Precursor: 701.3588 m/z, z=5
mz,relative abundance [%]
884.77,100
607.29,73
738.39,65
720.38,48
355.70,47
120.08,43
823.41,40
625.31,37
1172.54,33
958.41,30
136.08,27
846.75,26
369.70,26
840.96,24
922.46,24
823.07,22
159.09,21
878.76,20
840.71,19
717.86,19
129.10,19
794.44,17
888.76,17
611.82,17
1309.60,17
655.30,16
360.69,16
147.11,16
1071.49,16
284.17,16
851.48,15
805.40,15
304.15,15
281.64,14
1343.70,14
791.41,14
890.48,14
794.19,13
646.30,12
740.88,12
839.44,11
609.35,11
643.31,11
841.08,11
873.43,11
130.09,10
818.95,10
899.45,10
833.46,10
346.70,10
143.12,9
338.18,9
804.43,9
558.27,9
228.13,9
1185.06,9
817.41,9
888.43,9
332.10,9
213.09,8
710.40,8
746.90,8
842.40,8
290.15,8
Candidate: EPRQNLLNAASRVGEASTSVLHTIGEETEEHK
How sure: 90%
Modifications: none; Chemical formula: C146H240N46O54; Calculated mass: 3501.7448 Da; Precursor mass error: +3.7 ppm; Explained intensity: 58%; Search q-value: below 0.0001; Protein match: Talin-1 isoform X1 (LOC113499982, A0A7E5W6Y1); Position in protein: 652-683; Taxon: Trichoplusia ni
Fragment ions: 129.10 [y1-H2O]; 130.09 [y1-NH3]; 147.11 [y1]; 228.13 [internal NL]; 284.17 [y2]; 304.15 [b5-H2O²⁺]; 360.69 [b6-H2O²⁺]; 369.70 [b6²⁺]; 607.29 [b5-H2O]; 609.35 [internal PRQNL]; 625.31 [b5]; 643.31 [y5]; 646.30 [y11-H2O²⁺]; 655.30 [y11²⁺]; 710.40 [a6]; 720.38 [b6-H2O]; 738.39 [b6]; 823.07 [y23³⁺]; 823.41 [y23³⁺ iso1]; 833.46 [b7-H2O]; 846.75 [y24³⁺]; 851.48 [b7]; 884.77 [y25³⁺]; 922.46 [y26³⁺]; 958.41 [y8]; 1071.49 [y9]; 1172.54 [y10]; 1309.60 [y11]

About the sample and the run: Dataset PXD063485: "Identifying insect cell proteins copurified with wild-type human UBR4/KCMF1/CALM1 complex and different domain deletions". The sample derives from Trichoplusia ni. Conditions of this sample: strain: High Five cells; material: purified recombinant human UBR4/KCMF1/CALM1 complex with copurified insect proteins; extract: HisTrap affinity and size-exclusion purification. Digest: trypsin. Fragmentation by HCD; spectra measured on Orbitrap Exploris 480.